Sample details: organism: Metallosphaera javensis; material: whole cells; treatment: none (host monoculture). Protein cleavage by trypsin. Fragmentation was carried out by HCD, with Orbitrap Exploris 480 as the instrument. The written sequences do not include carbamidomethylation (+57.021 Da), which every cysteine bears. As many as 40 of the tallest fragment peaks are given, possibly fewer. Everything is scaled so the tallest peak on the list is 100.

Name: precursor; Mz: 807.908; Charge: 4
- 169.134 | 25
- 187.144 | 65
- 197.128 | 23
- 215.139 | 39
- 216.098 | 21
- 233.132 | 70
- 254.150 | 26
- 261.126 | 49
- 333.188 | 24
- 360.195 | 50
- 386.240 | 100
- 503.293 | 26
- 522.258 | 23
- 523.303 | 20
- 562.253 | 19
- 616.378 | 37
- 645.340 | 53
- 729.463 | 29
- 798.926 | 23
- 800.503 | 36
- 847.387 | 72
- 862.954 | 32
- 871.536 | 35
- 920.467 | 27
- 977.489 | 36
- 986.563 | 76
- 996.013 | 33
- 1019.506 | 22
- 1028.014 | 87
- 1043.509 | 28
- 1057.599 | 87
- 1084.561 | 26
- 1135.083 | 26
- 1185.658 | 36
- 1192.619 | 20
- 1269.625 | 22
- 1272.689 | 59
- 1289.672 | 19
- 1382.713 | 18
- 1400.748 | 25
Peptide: M[+15.9949]LVDSLGDITITNDGATLLDKM[+15.9949]DLQHPAAK
Certainty: high, 95%
Elemental formula: C137H230N36O49S2 | Theoretical neutral mass: 3227.6054 Da | Share of listed intensity explained: 59% | Measured neutral mass: 3227.603 Da
Peak identities: 386.240 [y4]; 523.303 [y5]; 1269.625 [y11]; 1382.713 [y12]; 798.926 [y14²⁺]; 862.954 [y16²⁺]; 920.467 [y17²⁺]; 977.489 [y18²⁺]; 1028.014 [y19²⁺]; 1084.561 [y20²⁺]; 1135.083 [y21²⁺]; 261.126 [b2]; 360.195 [b3]; 562.253 [b5]; 847.387 [b8]; 996.013 [y19-CH4SO²⁺]; 1019.506 [y19-NH3²⁺]; 197.128 [b2-CH4SO]; 1043.509 [b10-H2O]; 233.132 [a2]; 187.144 [int. IT-CO]; 215.139 [int. IT]; 216.098 [int. TN]